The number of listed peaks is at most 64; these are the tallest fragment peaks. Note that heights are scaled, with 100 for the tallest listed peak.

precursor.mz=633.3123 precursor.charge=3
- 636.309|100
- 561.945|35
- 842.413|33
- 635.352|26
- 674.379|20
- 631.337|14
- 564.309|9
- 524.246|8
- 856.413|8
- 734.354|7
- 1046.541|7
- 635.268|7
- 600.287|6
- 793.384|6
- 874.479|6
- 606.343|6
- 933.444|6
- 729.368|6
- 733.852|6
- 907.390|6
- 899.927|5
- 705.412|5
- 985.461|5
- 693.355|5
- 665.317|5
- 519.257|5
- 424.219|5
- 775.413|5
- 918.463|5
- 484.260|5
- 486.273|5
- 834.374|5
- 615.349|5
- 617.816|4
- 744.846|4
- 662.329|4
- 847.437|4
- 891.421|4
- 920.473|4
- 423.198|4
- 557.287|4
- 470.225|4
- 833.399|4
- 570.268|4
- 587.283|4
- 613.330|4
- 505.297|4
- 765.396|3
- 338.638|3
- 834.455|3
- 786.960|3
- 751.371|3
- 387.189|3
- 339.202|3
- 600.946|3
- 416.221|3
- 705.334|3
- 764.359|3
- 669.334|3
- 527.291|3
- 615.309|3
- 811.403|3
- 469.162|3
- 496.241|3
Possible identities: {"VDPEKTDKEYEEFLR": "99%"}
Mods: none
Backbone bonds with an ion: 9 of 14
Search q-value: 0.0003
Neutral mass: 1896.915 Da
Order not shown by the fragments: P3-E4, T6-D7, E12-R15
Ion assignments: 561.95 is y13^3+, 842.41 is y13^2+, 564.31 is y4, 856.41 is y6, 600.29 is y14^3+, 729.37 is y11^2+, 899.93 is y14^2+, 985.46 is y7, 693.36 is y5, 665.32 is y10^2+, 891.42 is y14-NH3^2+, 557.29 is y8^2+, 833.40 is y13-H2O^2+

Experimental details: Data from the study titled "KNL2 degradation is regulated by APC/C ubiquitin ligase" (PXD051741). Sample source (organism): Arabidopsis thaliana. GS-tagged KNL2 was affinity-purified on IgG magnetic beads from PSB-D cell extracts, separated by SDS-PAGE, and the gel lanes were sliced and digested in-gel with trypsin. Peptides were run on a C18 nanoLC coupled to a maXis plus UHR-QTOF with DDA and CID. Sample details: extract: IgG bead affinity purification, in-gel tryptic digest. The peptides come from proteins digested with trypsin. The mass spectrometer used for acquisition was maXis.